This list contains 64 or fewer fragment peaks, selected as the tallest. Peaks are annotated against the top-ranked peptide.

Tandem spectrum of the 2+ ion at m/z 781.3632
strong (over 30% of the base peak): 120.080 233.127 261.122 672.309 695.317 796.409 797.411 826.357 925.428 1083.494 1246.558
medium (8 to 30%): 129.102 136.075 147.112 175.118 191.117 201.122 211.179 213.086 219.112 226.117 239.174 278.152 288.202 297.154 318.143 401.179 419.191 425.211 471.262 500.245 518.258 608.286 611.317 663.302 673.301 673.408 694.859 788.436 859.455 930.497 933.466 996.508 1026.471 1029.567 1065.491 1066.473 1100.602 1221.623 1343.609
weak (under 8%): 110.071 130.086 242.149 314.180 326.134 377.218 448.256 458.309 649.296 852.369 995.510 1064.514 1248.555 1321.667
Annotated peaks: {"immonium F": 120.080, "y1-H2O": 129.102, "y1-NH3": 130.086, "immonium Y": 136.075, "y1": 147.112, "a2": 191.117, "internal-TV": 201.122, "b2": 219.112, "y2-NH3": 261.122, "y2": 278.152, "internal-PYG": 318.143, "y3": 377.218, "internal-PYGT": 419.191, "y4": 448.256, "internal-PYGTV": 518.258, "y5": 608.286, "internal-PYGTVM": 649.296, "y12-H2O^2": 663.302, "y12^2": 672.309, "y6": 695.317, "y7": 826.357, "y8": 925.428, "y9": 1026.471, "y10-H2O": 1065.491, "y10-NH3": 1066.473, "y10": 1083.494, "y11": 1246.558, "y12": 1343.609}
Match: FAPYGTVMSC(cam)AVMK - 0.99
Chemical formula: C69H108N16O19S3; Theoretical neutral mass: 1560.7139 Da; Protein match: RNA-binding protein 14 (RBM14, Q96PK6)

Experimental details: The sample was taken from Homo sapiens. Sample details: strain: K562; treatment: none (nuclear proteome); extract: nuclear extract, FASP digest; method: label-free, SAX fractionation; fraction: SAX pH 11. Fragmentation: HCD.